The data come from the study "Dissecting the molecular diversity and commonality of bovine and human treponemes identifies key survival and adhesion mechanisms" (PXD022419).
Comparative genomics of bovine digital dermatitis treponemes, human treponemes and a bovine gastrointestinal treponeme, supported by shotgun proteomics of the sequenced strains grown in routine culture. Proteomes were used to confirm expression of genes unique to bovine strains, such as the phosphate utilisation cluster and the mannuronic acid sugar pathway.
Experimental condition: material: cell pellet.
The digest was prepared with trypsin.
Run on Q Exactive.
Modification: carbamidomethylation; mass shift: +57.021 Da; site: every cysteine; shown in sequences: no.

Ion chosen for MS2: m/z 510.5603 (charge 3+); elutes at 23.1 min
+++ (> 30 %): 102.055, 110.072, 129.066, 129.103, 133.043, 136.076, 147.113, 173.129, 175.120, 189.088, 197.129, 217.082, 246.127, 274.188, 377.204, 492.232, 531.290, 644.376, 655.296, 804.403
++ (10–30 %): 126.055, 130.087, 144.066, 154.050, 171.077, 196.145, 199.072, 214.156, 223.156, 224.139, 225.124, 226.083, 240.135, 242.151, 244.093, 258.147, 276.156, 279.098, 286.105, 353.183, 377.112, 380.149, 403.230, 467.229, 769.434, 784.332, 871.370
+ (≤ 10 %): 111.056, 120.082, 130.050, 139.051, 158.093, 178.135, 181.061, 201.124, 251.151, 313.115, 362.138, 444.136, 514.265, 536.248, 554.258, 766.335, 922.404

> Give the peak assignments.
immonium E 102.06
y1-H2O 129.10
y1-NH3 130.09
immonium Y 136.08
y1 147.11
a2 214.16
b2-H2O 224.14
b2-NH3 225.12
b2 242.15
y2-H2O 258.15
y2 276.16
b3-H2O 353.18
internal SEY-H2O 362.14
y3 377.20
internal SEY 380.15
b4-H2O 467.23
y4 492.23
b5-H2O 554.26
y5 655.30
y6-H2O 766.34
y6 784.33
y7 871.37

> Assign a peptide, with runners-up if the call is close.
{"QIENSSSEYDTEK": "99%"}
Apparently also in the isolation window: SECIQEVR, charge 2, m/z 510.74; its peaks: y1 175.12, b2 217.08, y2 274.19, b3 377.11, y3 403.23, y4 531.29, y5 644.38, y6 804.40